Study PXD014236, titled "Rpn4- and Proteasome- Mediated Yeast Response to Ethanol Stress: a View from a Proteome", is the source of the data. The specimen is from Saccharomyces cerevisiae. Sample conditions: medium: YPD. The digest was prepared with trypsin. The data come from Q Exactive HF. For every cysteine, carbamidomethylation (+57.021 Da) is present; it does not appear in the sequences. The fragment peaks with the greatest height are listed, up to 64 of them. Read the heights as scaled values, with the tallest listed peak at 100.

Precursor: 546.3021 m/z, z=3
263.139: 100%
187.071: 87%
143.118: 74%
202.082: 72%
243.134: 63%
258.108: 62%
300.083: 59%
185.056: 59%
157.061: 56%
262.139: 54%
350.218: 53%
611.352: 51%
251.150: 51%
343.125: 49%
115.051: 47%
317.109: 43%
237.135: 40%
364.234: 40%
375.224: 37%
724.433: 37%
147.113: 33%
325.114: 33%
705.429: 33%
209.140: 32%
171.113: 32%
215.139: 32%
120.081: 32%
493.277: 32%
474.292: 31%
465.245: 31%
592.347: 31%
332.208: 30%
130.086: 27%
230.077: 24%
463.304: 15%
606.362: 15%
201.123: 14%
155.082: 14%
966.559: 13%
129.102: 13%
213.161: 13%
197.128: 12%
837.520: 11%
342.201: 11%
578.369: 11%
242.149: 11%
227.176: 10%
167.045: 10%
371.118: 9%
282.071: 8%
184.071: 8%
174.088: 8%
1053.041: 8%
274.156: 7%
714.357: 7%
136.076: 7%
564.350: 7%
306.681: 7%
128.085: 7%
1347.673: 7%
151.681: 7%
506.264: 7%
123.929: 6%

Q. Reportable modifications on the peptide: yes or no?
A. None to report.

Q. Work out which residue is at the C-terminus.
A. Lysine, K.

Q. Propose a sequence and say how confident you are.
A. SNDAAVLEILHVLDK
Match probability: 99%

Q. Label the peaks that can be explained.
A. 147.11 y1, 262.14 y2, 375.22 y3, 474.29 y4, 611.35 y5, 724.43 y6, 837.52 y7, 966.56 y8, 202.08 b2, 317.11 b3, 129.10 y1-H2O, 130.09 y1-NH3, 184.07 b2-H2O, 185.06 b2-NH3, 300.08 b3-NH3, 371.12 b4-NH3, 174.09 a2, 242.15 internal AAV, 258.11 internal DAA, 342.20 internal VLE, 350.22 internal LHV, 364.23 internal ILH, 463.30 internal ILHV, 465.25 internal HVLD, 493.28 internal EILH

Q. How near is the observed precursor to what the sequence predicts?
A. The error is +0.8 ppm, given a calculated m/z of 546.3017.

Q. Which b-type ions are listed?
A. b2 and b3.